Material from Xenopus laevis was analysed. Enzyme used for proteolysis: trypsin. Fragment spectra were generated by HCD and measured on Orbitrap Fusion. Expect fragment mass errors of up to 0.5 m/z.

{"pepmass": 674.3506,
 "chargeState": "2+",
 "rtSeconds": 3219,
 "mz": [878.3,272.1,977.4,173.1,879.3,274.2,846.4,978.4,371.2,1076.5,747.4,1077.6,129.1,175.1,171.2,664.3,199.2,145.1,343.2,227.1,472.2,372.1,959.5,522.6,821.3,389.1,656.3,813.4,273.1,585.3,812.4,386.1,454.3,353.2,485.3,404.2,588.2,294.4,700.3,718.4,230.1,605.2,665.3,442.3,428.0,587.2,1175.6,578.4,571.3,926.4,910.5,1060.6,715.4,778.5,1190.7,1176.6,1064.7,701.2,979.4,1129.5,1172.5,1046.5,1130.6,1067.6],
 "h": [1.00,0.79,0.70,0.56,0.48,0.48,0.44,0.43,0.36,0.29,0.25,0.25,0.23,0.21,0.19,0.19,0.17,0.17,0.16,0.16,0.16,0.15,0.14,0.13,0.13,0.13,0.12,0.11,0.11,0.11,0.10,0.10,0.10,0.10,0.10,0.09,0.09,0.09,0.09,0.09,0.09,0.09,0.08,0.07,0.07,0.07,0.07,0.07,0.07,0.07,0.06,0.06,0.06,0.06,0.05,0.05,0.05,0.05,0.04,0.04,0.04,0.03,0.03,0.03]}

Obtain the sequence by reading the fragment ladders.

Precursor record: m/z 674.3506 | charge 2+ | neutral mass 1346.687 Da.

y ions: C-terminus first, starting mass water plus a proton (19.018):
y1 175.1: +156.1 = R
y2 274.2: +99.1 = V
y3 389.1: +114.9 = D
y5 605.2: +216.1 = a gap that could be C + L/I, or D + T, or E + S
y6 718.4: +113.2 = L/I
y7 821.3: +102.9 = C
y8 878.3: +57.0 = G
y9 977.4: +99.1 = V
y10 1076.5: +99.1 = V
y11 1175.6: +99.1 = V
Last y ion to whole peptide (MH+): 172.1 = a gap that could be A + T, or D + G

Starting from a proton (1.007), the b series reads from the N-terminus:
b2 173.1: +172.1 = a gap that could be A + T, or D + G
b3 272.1: +99.0 = V
b4 371.2: +99.1 = V
b(n) 959.5: +588.3 = residues not identified by this step
The gap from the last b ion to the whole peptide (MH+, less water) is 370.2, which corresponds to residues not identified by this step

The steps fix <172.1>VVVGCL<216.1>DVR, where a mass stands for residues that they leave open. Each L may be isoleucine.

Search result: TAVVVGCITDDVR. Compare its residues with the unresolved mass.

172.1 Da is TA, whose residues add up to 172.085.
216.1 Da is TD, whose residues add up to 216.075.
Whole peptide: calculated 1346.686 Da, measured 1346.687.

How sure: high, 99%
Marked peaks: 878.3 (y8+); 272.1 (b3+); 977.4 (y9+); 173.1 (b2+); 879.3 (y8+ isotope); 274.2 (y2+); 978.4 (y9+ isotope); 371.2 (b4+); 1076.5 (y10+); 1077.6 (y10+ isotope); 175.1 (y1+); 145.1 (a2+); 343.2 (a4+); 959.5 (b10+); 821.3 (y7+); 389.1 (y3+); 353.2 (b4-H2O+); 588.2 (y5-NH3+ or y11++); 700.3 (y6-H2O+); 718.4 (y6+); 605.2 (y5+); 442.3 (a5+); 587.2 (y5-H2O+); 1175.6 (y11+); 715.4 (a8+); 1176.6 (y11+ isotope); 701.2 (y6-H2O+ isotope); 1046.5 (a11+)